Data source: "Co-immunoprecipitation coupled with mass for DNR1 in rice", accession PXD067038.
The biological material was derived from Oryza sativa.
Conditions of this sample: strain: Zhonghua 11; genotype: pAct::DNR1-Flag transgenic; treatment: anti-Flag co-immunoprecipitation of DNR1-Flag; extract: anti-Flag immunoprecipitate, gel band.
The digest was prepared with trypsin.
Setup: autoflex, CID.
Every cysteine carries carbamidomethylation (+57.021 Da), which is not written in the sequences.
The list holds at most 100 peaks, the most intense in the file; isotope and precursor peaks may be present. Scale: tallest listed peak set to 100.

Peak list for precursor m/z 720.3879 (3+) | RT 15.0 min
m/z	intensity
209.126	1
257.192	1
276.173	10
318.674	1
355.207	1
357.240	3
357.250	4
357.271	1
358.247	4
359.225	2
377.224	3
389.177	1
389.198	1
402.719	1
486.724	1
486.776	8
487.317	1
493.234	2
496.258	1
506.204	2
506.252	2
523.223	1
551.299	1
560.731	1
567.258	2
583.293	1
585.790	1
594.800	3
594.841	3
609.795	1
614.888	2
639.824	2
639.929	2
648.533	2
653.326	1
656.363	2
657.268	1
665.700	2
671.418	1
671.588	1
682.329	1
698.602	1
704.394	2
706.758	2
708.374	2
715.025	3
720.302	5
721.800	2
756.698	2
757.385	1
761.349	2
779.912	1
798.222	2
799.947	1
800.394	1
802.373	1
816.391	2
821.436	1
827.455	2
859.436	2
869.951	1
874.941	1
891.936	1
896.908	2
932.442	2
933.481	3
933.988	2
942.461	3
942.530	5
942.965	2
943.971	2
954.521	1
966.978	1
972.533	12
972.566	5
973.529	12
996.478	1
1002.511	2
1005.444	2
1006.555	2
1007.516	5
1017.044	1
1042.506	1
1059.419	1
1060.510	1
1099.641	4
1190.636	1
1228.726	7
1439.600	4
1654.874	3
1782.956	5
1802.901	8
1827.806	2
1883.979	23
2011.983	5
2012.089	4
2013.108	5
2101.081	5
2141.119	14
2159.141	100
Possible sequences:
1) FKTEFYDKKPELFEPLK (confidence 99%)
Mods: none; Molecular formula: C105H155N21O28; Monoisotopic mass: 2158.1350 Da; Matched intensity: 57%; Cleavages seen: 9 of 16; Neutral mass: 2158.142 Da; Order not fixed by the main ion series: P10-E14, P15-K17
Fragment ions:
276.17,b2+
357.25,y3+
377.22,b3+
486.78,y8++
506.25,b4+
585.79,b9-NH3++
653.33,b5+
816.39,b6+
827.46,y13++
933.48,y15-H2O++
933.99,y15-H2O++ iso1
954.52,y8-H2O+
972.53,y8+
973.53,y8+ iso1
1006.56,y16++
1042.51,b8-NH3+
1228.73,y10+
1782.96,y14+
1802.90,b14+
1883.98,y15+
2012.09,y16+
2013.11,y16+ iso1
2159.14,parent+